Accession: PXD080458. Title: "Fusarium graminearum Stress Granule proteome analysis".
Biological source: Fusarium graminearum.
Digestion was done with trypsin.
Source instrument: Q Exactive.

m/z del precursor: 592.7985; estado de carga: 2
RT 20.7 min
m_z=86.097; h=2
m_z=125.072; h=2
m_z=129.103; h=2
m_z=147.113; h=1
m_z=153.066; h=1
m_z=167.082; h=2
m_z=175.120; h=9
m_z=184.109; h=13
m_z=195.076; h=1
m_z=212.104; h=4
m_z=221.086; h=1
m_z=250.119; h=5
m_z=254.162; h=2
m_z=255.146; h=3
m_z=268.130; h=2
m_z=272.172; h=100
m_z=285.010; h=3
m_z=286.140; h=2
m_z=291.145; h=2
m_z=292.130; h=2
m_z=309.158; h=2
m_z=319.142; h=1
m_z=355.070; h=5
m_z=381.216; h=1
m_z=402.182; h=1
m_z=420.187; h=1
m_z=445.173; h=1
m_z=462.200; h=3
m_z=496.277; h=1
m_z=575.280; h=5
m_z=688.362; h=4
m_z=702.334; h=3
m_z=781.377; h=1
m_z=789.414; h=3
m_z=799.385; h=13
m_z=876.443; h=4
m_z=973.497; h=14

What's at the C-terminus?
Arginine, symbol R.

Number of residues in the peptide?
The peptide has 11 residues.

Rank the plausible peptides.
NPPSTISTDPR - 99%

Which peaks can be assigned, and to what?
imm(L/I) 86.097; y1 175.120; a2 184.109; b2-NH3 195.076; b2 212.104; y2-H2O 254.162; y2-NH3 255.146; internal PST-H2O 268.130; y2 272.172; internal PST 286.140; b3-H2O 291.145; b3-NH3 292.130; b3 309.158; internal PPSTI 496.277; y5 575.280; y6 688.362; b8-NH3 781.377; y7 789.414; y8 876.443; y9 973.497

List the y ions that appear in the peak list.
y1, y2, y5, y6, y7, y8 and y9.